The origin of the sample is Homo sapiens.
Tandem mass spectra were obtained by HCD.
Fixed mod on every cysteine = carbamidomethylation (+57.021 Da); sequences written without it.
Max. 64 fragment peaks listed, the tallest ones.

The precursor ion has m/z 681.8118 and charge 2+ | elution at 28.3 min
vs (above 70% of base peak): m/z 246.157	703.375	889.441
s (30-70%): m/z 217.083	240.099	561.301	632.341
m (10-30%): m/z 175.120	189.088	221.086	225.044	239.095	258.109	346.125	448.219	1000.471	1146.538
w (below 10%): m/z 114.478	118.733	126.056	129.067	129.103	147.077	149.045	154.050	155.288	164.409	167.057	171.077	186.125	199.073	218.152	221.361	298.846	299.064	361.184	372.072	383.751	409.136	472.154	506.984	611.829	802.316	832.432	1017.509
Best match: SEQ[Deamidated]QGEAALSDAR
Reliability: 99%
Lower-ranked matches: none close
Mods: deamidation on Q3
Calculated mass: 1361.6059 Da
Share of listed intensity explained: 73%
Backbone bonds with an ion: 11 of 12
Explained peaks:
175.120 → y_1
246.157 → y_2
361.184 → y_3
448.219 → y_4
561.301 → y_5
632.341 → y_6
703.375 → y_7
832.432 → y_8
889.441 → y_9
1017.509 → y_10
1146.538 → y_11
217.083 → b_2
346.125 → b_3
802.316 → b_8
1000.471 → y_10-NH3
199.073 → b_2-H2O
189.088 → a_2
258.109 → int. Q[Deamidated]Q